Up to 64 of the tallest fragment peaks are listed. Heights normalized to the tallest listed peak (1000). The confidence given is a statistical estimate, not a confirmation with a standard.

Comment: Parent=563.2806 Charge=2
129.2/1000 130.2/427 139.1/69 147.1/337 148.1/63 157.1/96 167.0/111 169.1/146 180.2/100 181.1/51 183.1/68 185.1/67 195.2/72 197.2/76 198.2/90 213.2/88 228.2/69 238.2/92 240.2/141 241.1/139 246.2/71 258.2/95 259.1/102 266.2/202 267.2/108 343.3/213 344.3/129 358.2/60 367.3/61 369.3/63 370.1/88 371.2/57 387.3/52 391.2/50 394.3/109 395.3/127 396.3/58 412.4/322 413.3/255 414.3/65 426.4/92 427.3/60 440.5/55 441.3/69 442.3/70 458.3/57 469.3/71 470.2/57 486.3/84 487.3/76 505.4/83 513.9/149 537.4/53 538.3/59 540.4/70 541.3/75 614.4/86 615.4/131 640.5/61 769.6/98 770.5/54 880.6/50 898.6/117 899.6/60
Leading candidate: KEVTKES(ph)PK
Estimated confidence: 0.90
Competing matches: (ac)-QKLSDVS(ph)VK (0.10)
PTMs: phosphorylation on S7 | Elemental formula: C45H81N12O19P | Theoretical neutral mass: 1124.5479 Da | Intensity explained: 25%
Labelled peaks under the best match: y1 = 147.1, y4 = 540.4, y6 = 769.6, b2 = 258.2, b4 = 458.3, y1-H2O = 129.2, y4-H3PO4 = 442.3, b2-H2O = 240.2

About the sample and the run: The sample material stems from Mus musculus. Instrument | Orbitrap Fusion Lumos. Fragment tolerance: 0.5 m/z.